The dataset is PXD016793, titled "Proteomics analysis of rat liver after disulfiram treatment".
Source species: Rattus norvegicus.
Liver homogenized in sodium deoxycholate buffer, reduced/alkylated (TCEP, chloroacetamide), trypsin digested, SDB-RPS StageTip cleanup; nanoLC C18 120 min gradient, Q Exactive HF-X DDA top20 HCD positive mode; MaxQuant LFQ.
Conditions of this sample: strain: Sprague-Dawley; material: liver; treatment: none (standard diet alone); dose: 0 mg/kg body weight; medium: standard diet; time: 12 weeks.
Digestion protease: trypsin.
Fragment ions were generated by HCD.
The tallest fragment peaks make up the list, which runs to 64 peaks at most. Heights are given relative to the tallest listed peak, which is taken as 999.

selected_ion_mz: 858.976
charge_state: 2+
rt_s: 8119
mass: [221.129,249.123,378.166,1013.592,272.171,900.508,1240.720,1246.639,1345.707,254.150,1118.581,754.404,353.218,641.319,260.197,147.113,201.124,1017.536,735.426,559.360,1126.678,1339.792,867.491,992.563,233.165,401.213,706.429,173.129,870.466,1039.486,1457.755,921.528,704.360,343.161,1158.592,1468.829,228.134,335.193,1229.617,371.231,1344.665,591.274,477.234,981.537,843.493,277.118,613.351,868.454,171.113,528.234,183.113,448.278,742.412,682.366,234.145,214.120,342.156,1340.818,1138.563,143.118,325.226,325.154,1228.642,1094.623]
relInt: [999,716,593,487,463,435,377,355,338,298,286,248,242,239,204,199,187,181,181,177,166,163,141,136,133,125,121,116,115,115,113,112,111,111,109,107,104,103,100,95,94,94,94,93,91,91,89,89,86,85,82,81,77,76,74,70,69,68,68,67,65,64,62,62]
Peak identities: 147.113 (y1), 260.197 (y2), 559.360 (y4), 706.429 (y5), 843.493 (y6), 900.508 (y7), 1013.592 (y8), 1126.678 (y9), 1240.720 (y10), 1339.792 (y11), 1468.829 (y12), 249.123 (b2), 378.166 (b3), 477.234 (b4), 591.274 (b5), 704.360 (b6), 1158.592 (b10), 1344.665 (b11), 1457.755 (b12), 221.129 (a2), 143.118 (int(LG-CO)), 171.113 (int(LG)), 214.120 (int(VN)), 228.134 (int(NI)), 277.118 (int(FE)), 342.156 (int(GHF)), 343.161 (int(EVN)), 528.234 (int(GHFW))
Putative peptide: TFEVNILGHFWIIK, probability 99%
PTMs: none
Theoretical neutral mass: 1715.9399 Da
Share of listed intensity explained: 53%
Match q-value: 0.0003
Source protein: 17-beta-hydroxysteroid dehydrogenase 13 (Hsd17b13, Q5M875)
Species: Rattus norvegicus
Observed mass: 1715.937 Da
Order taken from the database: T1-F2